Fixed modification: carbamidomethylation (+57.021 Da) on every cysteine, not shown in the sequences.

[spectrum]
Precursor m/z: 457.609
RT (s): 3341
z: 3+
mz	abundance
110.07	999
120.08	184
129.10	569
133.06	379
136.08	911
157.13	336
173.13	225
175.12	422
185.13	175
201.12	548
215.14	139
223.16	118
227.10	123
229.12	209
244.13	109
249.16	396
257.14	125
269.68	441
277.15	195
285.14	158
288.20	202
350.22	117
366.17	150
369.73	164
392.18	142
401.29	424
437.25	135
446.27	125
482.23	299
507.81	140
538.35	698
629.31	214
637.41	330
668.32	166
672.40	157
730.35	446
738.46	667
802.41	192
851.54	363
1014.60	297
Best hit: KDIYITVHIIR (confident, 99%)
Mods: none
Elemental formula: C64H107N17O16
Bond coverage: 9 of 10
Protein: Dedicator of cytokinesis protein 4 (DOCK4, Q8N1I0)
Species: Homo sapiens
Fragment annotation: 110.07 (imm(H)); 136.08 (imm(Y)); 538.35 (y4); 738.46 (y6); 201.12 (int TV); 269.68 (y4^2); 401.29 (y3); 175.12 (y1); 249.16 (int IY-CO); 851.54 (y7); 637.41 (y5); 1014.60 (y8); 173.13 (int TV-CO); 229.12 (int DI); 288.20 (y2); 277.15 (int IY); 369.73 (y6^2); 392.18 (int DIY); 507.81 (y8^2); 215.14 (int IT); 227.10 (b2-NH3); 350.22 (int VHI); 244.13 (b2)

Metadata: Species sampled: Homo sapiens. Recorded for this sample: material: cells; extract: EGFR immunoprecipitate; method: AP-MS, Q Exactive. Digestion protease: trypsin. Precursor fragmentation: HCD.